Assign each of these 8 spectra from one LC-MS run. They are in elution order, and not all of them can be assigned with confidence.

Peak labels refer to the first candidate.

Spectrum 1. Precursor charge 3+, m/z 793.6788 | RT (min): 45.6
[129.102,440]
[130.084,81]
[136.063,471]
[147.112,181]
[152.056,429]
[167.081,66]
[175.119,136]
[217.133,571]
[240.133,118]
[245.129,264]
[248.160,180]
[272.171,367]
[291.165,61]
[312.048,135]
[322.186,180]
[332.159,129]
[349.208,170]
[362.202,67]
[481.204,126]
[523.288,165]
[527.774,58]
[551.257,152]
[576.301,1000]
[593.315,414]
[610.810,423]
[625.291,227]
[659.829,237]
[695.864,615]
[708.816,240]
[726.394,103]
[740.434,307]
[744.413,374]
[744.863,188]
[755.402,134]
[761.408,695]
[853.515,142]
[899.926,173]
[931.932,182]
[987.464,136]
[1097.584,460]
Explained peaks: 147.112 is y1, 291.165 is y3, 362.202 is y4, 245.129 is b2, 332.159 is b3, 129.102 is y1-H2O, 130.084 is y1-NH3, 931.932 is y18-H3PO4^2, 217.133 is a2
First choice: PFSSPSM(+15.99)S(+79.97)PSHGMNIHNLASGK
Assignment confidence: tentative
Could also be: PFSSPSM(+15.99)SPS(+79.97)HGMNIHNLASGK (speculative); PFSSPS(+79.97)MSPSHGM(+15.99)NIHNLASGK (speculative); PFSSPS(+79.97)M(+15.99)SPSHGMNIHNLASGK (speculative)

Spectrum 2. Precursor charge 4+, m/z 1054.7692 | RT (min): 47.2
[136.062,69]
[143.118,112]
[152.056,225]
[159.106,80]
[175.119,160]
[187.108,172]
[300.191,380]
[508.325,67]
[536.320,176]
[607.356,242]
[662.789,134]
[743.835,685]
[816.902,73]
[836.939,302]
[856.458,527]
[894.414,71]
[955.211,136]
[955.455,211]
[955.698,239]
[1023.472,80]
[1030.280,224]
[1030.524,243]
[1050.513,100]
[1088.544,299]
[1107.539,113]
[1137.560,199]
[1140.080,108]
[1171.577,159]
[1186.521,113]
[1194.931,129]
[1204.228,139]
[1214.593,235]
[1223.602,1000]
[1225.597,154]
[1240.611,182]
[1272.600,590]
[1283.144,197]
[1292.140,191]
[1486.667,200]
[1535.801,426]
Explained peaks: 175.119 is y1, 856.458 is y7, 1023.472 is y8, 1186.521 is y9, 816.902 is y13^2, 1272.600 is y22^2, 894.414 is y23^3, 187.108 is b2, 300.191 is b3, 536.320 is b5, 607.356 is b6, 1535.801 is b16, 836.939 is b17^2, 1088.544 is y9-H3PO4, 1225.597 is y10-H3PO4, 1223.602 is y22-H3PO4^2, 1292.140 is y23-H3PO4^2, 1240.611 is b25-NH3^2, 508.325 is a5, 1030.280 is parent-H3PO4^4, 1050.513 is parent-NH3^4, 1030.524 is parent-H3PO4^4 M+1
First choice: SVLVHAGSQGQSSALLHPSPTN(+0.98)QQASPVIHYS(+79.97)PTNQQLR
Assignment confidence: tentative
Could also be: SVLVHAGSQGQSSALLHPSPTNQ(+0.98)QASPVIHYS(+79.97)PTNQQLR (speculative); SVLVHAGSQGQSSALLHPSPTNQQ(+0.98)ASPVIHYS(+79.97)PTNQQLR (speculative)

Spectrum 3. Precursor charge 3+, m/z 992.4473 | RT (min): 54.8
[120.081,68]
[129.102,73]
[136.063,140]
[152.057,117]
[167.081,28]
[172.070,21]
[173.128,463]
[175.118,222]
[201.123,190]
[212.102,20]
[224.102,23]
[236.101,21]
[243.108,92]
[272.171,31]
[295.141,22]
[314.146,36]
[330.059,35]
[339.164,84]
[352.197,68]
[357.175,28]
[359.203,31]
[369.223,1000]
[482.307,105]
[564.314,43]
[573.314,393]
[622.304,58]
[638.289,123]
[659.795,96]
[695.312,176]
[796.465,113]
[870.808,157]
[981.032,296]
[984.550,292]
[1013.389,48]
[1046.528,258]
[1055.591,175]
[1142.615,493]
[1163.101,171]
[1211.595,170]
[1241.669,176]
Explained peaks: 175.118 is y1, 272.171 is y2, 369.223 is y3, 482.307 is y4, 796.465 is y7, 984.550 is y9, 1055.591 is y10, 1142.615 is y11, 201.123 is b2, 352.197 is y3-NH3, 981.032 is y20-H3PO4^2, 357.175 is b4-H3PO4, 173.128 is a2
First choice: TVSS(+79.97)PPT(+79.97)SPRPGS(+79.97)AATVSASTSNIIPPR
Assignment confidence: speculative
Could also be: TVS(+79.97)S(+79.97)PPTSPRPGS(+79.97)AATVSASTSNIIPPR (speculative); TVSS(+79.97)PPT(+79.97)S(+79.97)PRPGSAATVSASTSNIIPPR (speculative); TVS(+79.97)SPPT(+79.97)SPRPGS(+79.97)AATVSASTSNIIPPR (speculative)

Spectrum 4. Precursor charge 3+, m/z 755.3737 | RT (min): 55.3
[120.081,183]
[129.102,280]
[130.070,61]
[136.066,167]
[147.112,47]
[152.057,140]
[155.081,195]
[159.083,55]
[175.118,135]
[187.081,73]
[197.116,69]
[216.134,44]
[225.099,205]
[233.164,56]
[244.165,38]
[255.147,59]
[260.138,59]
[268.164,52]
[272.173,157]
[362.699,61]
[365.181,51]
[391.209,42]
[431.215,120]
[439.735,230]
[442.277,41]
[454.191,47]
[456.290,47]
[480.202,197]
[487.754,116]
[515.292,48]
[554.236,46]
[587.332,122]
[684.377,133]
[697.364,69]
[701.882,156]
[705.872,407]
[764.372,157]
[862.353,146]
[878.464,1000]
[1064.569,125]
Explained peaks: 175.118 is y1, 272.173 is y2, 456.290 is y4, 587.332 is y5, 362.699 is y6^2, 391.209 is y7^2, 878.464 is y8, 439.735 is y8^2, 1064.569 is y10, 701.882 is y14^2, 225.099 is b2, 862.353 is b7, 480.202 is b8^2, 255.147 is y2-NH3, 554.236 is b5-H3PO4, 764.372 is b7-H3PO4, 431.215 is b8-H3PO4^2, 155.081 is int(PG), 268.164 is int(LPG)
First choice: SHPYS(+79.97)PLPGLASVPGHMALPR
Assignment confidence: good
Could also be: none
Mass error: +0.9 ppm
Bonds covered: 11 of 20

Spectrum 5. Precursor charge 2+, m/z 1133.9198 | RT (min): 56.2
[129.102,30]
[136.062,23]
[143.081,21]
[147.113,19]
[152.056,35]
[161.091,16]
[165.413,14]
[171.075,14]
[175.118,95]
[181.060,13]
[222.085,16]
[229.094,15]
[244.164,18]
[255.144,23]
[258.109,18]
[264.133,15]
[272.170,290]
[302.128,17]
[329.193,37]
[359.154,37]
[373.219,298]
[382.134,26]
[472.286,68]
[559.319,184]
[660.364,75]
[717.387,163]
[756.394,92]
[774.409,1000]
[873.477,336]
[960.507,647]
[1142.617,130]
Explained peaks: 175.118 is y1, 272.170 is y2, 373.219 is y3, 472.286 is y4, 559.319 is y5, 660.364 is y6, 717.387 is y7, 774.409 is y8, 873.477 is y9, 960.507 is y10, 255.144 is y2-NH3, 756.394 is y8-H2O, 1142.617 is y12-H3PO4, 171.075 is b2-H3PO4, 258.109 is b3-H3PO4, 359.154 is b4-H3PO4
First choice: TS(+79.97)STC(+57.02)S(+79.97)NES(+79.97)LSVGGTSVTPR
Assignment confidence: tentative
Could also be: TSS(+79.97)TC(+57.02)S(+79.97)NES(+79.97)LSVGGTSVTPR (speculative); TSST(+79.97)C(+57.02)S(+79.97)NES(+79.97)LSVGGTSVTPR (speculative); T(+79.97)SSTC(+57.02)S(+79.97)NES(+79.97)LSVGGTSVTPR (speculative)

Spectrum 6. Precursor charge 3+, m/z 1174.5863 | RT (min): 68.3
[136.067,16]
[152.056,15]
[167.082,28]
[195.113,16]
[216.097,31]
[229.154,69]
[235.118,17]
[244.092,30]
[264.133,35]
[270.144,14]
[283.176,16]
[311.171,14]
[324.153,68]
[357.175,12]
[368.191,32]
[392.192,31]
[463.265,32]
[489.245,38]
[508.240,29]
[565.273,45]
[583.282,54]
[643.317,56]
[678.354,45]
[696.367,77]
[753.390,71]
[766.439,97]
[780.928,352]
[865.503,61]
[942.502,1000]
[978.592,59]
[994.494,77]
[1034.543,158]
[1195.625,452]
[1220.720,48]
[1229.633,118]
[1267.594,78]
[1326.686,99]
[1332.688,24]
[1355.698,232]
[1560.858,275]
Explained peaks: 229.154 is y2, 463.265 is y4, 766.439 is y6, 865.503 is y7, 978.592 is y8, 1220.720 is y10, 1560.858 is y14, 780.928 is y14^2, 942.502 is y17^2, 1034.543 is y19^2, 1195.625 is y23^2, 216.097 is b3, 1355.698 is y27-H3PO4^2, 311.171 is b4-H2O, 368.191 is b5-H2O, 583.282 is b8-H2O, 696.367 is b9-H2O, 753.390 is b10-H2O, 195.113 is int(PP), 235.118 is int(PH), 244.092 is int(GGE), 324.153 is int(PPE), 357.175 is int(GGEI), 508.240 is int(PSPPE)
First choice: GGTLGGGTLGPPS(+79.97)PPGAPSPPEPGGEIELVFRPHPL
Assignment confidence: good
Could also be: none
Mass error: -0.6 ppm
Bonds covered: 11 of 35
Cleavage: one end was not made by the enzyme

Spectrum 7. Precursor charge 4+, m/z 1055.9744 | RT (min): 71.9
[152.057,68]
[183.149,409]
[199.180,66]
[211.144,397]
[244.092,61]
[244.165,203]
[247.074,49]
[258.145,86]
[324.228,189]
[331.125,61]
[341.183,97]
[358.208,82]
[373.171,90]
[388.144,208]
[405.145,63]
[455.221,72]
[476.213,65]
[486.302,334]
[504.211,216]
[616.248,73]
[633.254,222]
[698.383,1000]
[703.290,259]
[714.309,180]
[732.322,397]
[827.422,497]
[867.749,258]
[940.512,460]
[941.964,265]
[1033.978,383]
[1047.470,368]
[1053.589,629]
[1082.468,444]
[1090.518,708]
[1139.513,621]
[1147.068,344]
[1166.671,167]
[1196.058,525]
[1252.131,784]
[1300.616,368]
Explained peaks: 244.165 is y2, 358.208 is y3, 486.302 is y4, 698.383 is y6, 827.422 is y7, 940.512 is y8, 1053.589 is y9, 1166.671 is y10, 247.074 is b2, 405.145 is b4, 504.211 is b5, 633.254 is b6, 732.322 is b7, 1047.470 is b10, 341.183 is y3-NH3, 714.309 is b7-H2O, 476.213 is a5, 183.149 is int(PI-CO), 211.144 is int(PI), 244.092 is int(QD), 258.145 is int(TGV), 324.228 is int(PII), 331.125 is int(SQD), 373.171 is int(DTGV), 388.144 is int(GSQD), 455.221 is int(PDKN)
First choice: MDTGVEVSDIGSQDAPIILS(+79.97)DS(+79.97)EEEEM(+15.99)IILEPDKNPK picked at isotope +1
Assignment confidence: speculative
Could also be: MDTGVEVSDIGS(+79.97)QDAPIILS(+79.97)DSEEEEM(+15.99)IILEPDKNPK picked at isotope +1 (speculative); MDTGVEVSDIGS(+79.97)QDAPIILSDS(+79.97)EEEEM(+15.99)IILEPDKNPK picked at isotope +1 (speculative)

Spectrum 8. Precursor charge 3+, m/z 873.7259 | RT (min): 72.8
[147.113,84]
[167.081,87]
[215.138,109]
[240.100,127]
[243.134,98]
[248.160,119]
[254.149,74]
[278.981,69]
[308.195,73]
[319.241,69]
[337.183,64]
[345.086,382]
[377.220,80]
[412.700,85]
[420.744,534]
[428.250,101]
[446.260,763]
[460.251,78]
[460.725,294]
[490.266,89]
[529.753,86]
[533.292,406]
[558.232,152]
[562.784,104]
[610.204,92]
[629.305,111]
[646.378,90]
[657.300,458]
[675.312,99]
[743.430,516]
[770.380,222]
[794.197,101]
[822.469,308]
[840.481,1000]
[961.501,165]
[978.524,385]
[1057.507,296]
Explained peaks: 147.113 is y1, 248.160 is y2, 446.260 is y4, 533.292 is y5, 646.378 is y6, 743.430 is y7, 840.481 is y8, 420.744 is y8^2, 428.250 is y4-H2O, 822.469 is y8-H2O, 558.232 is b5-H3PO4, 657.300 is b6-H3PO4, 770.380 is b7-H3PO4, 215.138 is int(TI), 243.134 is int(LE), 308.195 is int(PPL)
First choice: T(+79.97)PS(+79.97)PLVLEGTIEQSS(+79.97)PPLSPTTK
Assignment confidence: fair
Could also be: T(+79.97)PS(+79.97)PLVLEGTIEQS(+79.97)SPPLSPTTK (speculative)

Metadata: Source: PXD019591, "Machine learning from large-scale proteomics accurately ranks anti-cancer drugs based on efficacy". Organism(s): Homo sapiens. The sample: material: cancer cell line. The enzyme used for digestion was trypsin. Spectrometer: Q Exactive Plus.